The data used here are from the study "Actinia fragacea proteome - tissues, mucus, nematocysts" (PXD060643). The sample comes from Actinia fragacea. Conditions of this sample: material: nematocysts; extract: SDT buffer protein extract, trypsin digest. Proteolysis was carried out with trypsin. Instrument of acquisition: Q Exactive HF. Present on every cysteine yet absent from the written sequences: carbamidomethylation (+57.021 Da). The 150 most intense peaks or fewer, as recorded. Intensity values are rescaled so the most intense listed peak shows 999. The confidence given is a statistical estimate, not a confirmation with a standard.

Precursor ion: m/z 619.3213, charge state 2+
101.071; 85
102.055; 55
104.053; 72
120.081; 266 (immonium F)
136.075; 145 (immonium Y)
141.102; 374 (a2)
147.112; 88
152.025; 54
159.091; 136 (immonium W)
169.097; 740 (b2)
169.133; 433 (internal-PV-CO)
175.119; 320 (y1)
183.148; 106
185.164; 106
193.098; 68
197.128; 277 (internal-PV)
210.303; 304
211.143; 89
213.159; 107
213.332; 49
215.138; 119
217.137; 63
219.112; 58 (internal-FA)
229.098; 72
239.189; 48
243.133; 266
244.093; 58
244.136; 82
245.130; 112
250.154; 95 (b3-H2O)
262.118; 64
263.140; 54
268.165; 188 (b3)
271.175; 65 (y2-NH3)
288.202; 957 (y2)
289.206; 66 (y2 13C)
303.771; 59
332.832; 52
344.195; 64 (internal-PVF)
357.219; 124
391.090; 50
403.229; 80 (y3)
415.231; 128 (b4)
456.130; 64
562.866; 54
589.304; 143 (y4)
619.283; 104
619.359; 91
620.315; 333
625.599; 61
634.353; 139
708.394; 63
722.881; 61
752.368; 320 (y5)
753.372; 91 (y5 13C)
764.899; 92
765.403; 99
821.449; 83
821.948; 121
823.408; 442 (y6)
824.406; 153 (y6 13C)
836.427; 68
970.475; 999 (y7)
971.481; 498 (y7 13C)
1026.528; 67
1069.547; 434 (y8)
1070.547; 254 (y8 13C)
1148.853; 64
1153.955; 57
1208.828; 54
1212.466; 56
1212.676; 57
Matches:
1. APVFAYWDIR (0.99)
Modified residues: none
Theoretical neutral mass: 1236.6291 Da
Precursor error: -0.9 ppm
Explained intensity: 65%
Backbone bonds with an ion: 8 of 9
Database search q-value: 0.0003
Residues whose order the peaks leave open: A1-P2